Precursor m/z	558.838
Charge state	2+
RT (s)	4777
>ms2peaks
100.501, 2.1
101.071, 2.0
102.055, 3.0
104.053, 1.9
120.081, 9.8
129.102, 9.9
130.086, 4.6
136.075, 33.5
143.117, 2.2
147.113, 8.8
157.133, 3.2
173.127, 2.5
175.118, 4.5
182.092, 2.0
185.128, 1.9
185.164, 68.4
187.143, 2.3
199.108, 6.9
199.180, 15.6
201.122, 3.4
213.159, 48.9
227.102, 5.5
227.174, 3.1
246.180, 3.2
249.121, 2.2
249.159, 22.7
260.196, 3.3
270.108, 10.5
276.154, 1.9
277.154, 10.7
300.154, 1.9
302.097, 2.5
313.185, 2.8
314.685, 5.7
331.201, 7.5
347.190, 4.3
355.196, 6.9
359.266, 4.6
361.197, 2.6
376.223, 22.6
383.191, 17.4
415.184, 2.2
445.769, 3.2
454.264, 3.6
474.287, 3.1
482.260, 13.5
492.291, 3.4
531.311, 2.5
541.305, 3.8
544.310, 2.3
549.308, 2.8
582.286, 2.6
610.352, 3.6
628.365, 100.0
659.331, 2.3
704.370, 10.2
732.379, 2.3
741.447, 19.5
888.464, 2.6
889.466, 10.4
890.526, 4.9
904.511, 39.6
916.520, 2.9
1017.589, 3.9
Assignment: VLYIPGDIVK
Reliability: almost certain, 99%
PTMs: none; Chemical formula: C54H89N11O14; Protein match: Dihydrolipoamide acetyltransferase component of pyruvate dehydrogenase complex (AXG93_1162s1120, A0A176WSG2); Residues: 168-177; Observed mass: 1115.661 Da; Order not shown by the fragments: none
Peak labels:
ion	m/z
y1 +K	147.113
y2 +V	246.180
y3 +I	359.266
y4 +D	474.287
y5 +G	531.311
y6 +P	628.365
y6²⁺	314.685
y7 +I	741.447
y8 +Y	904.511
y9 +L	1017.589
b2 +VL	213.159
b3 +Y	376.223
y1-H2O	129.102
y1-NH3	130.086
y6-H2O	610.352
a2	185.164
int(LY-CO)	249.159
int(PGD)	270.108
int(LY)	277.154
int(IPGD)	383.191
int(PGDIV)	482.260
immonium Y	136.075

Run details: Sample from Marchantia polymorpha. Conditions of this sample: run type: fraction series; material: thallus with rhizoids; pooled conditions: Tak-1, Tak-2, Mpfer-1, Mpmri-1; extract: strong cation exchange fractionation; fraction: SCX fraction 6. Peptides were produced with trypsin as the protease. How were the spectra acquired? On Q Exactive Plus, using HCD.